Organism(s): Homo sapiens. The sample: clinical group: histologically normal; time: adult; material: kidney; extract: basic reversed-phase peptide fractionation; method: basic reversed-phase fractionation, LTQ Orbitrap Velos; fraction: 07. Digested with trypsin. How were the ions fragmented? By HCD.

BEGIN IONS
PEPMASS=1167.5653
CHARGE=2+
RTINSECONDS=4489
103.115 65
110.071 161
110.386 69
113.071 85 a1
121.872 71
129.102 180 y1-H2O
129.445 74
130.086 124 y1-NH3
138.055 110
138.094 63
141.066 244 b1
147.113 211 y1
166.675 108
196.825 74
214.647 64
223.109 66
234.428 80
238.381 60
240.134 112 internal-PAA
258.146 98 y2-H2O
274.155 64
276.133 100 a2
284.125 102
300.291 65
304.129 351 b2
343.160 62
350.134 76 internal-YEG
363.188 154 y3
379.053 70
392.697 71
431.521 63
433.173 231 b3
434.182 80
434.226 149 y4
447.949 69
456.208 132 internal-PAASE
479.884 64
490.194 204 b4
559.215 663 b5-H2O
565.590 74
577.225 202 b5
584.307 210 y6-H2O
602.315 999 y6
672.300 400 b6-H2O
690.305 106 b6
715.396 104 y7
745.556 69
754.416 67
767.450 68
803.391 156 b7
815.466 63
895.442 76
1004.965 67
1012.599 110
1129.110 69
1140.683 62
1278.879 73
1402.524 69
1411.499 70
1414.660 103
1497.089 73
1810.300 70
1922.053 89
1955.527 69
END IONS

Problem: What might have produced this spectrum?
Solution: (+43.01)-PYEGSILEADC(+57.02)DILIPAASEK
Confidence: 99%

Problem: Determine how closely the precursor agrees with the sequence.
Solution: By calculation the m/z is 1167.5621, which means an error of +2.7 ppm.